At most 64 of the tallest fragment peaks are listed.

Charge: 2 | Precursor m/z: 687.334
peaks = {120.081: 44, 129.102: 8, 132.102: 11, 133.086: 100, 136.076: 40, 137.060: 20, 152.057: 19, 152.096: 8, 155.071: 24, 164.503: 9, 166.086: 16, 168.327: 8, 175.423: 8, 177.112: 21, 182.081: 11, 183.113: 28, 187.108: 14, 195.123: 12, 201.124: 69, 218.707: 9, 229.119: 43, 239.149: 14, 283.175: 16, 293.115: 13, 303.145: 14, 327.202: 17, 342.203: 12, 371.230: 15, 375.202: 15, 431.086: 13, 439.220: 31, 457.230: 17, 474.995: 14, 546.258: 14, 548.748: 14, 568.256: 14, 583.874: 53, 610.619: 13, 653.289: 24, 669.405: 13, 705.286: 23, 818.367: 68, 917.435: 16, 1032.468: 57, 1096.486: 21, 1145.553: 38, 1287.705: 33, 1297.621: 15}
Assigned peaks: 166.086 y1 +F | 303.145 y2 +H | 705.286 y6 | 818.367 y7 +L | 917.435 y8 +V | 1032.468 y9 +D | 1145.553 y10 +I | 229.119 b2 +EV | 342.203 b3 +I | 457.230 b4 +D | 439.220 b4-H2O | 201.124 a2 | 120.081 immonium F
Sequence: EVIDVLETDGHF
Probability: 99%
Alternative assignments: none close
PTMs: none | Molecular formula: C61H92N14O22 | Calculated monoisotopic mass: 1372.6511 Da | Share of listed intensity explained: 40% | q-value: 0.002 | Source protein: Nucleobindin-1 (NUCB1, Q02818) | Organism: Homo sapiens | Observed mass: 1372.653 Da

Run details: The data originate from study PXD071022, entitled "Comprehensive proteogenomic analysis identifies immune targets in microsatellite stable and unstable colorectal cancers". The origin of the sample is Homo sapiens. Recorded for this sample: material: primary tumor tissue (colon); clinical group: colorectal adenocarcinoma; extract: HLA class I peptides (W6/32 immunoprecipitation). Note that the peptides were measured with no protease digestion. The data come from Orbitrap Ascend.